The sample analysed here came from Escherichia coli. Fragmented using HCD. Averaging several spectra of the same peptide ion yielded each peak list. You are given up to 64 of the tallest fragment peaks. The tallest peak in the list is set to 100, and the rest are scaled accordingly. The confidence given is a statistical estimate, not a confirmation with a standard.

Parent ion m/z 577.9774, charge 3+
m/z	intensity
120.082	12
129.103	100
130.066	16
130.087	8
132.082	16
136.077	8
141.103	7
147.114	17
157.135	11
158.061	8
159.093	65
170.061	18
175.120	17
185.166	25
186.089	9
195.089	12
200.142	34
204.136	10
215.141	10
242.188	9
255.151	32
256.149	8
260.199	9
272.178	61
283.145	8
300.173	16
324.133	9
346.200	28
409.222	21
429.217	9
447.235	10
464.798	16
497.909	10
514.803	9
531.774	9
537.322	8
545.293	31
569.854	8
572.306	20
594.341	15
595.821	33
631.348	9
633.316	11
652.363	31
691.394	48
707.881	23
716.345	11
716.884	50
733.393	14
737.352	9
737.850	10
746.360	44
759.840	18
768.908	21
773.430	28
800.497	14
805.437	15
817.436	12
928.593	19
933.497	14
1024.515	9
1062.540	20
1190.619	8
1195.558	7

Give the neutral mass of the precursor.
That works out to 1730.910 Da: (m/z − 1.00728) × 3.

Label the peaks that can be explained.
y(1): 175.120
y(3): 409.222
y(4): 537.322
y(5): 594.341
y(6): 691.394
y(6) 2+: 346.200
y(7): 805.437
y(8): 933.497
y(9): 1062.540
y(9) 2+: 531.774
y(10) 2+: 595.821
y(11) 2+: 652.363
y(12) 2+: 716.884
y(13) 2+: 773.430
b(2): 300.173
b(3): 429.217
y(12)-H2O 2+: 707.881
b(8)-NH3: 1024.515
a(2): 272.178
parent-NH3 3+: 572.306
int. LK: 242.188
imm(Y): 136.077
imm(W): 159.093

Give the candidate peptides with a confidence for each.
* WLELKEQNPGKYAR - 0.99

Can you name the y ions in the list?
y1, y3, y4, y5, y6, y7, y8, y9, y10, y11, y12 and y13.